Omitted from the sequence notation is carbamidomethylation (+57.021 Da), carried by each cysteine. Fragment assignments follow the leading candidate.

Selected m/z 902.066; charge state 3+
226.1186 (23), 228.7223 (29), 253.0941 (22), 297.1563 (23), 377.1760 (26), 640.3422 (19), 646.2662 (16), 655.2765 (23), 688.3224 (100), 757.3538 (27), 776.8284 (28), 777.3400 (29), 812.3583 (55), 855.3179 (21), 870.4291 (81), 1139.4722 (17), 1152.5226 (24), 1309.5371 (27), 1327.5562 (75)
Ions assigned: 688.3224 = y6, 870.4291 = y8-H3PO4, 1327.5562 = b11, 812.3583 = b14(2+), 776.8284 = b13(2+), 757.3538 = y7-H3PO4, 1309.5371 = b11-H2O, 377.1760 = y3, 1152.5226 = y10, 655.2765 = b11-H2O(2+), 226.1186 = internal PQ, 297.1563 = internal PQA, 253.0941 = b2, 855.3179 = y7, 640.3422 = y12-H3PO4(2+), 1139.4722 = b9
Leading candidate: DHDQERQETSTPQAILS[Phospho]PVDSDR
How sure: highly likely, 90%
Runners-up: -
Modifications: phosphorylation on S17 | Monoisotopic mass: 2703.1773 Da | Matched intensity: 89% | Bond coverage: 8 of 22 | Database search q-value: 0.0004 | Protein: AO13 ankyrin (unc-44, Q17343) | Organism: Caenorhabditis elegans | Neutral mass: 2703.176 Da | Residues whose order the peaks leave open: D1-H2, D3-T9, S10-T11, P12-Q13, P18-D20, S21-R23

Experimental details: The sample was sourced from Caenorhabditis elegans. Sample conditions: material: whole animals, neuronal proteins labelled by TurboID; genotype: pkc-1(nj3) loss of function; pan-neuronal TurboID; time: young adult; extract: streptavidin-enriched proteins, phosphopeptides. Proteolysis: trypsin. The instrument in this experiment was Q Exactive HF; ions were fragmented by HCD.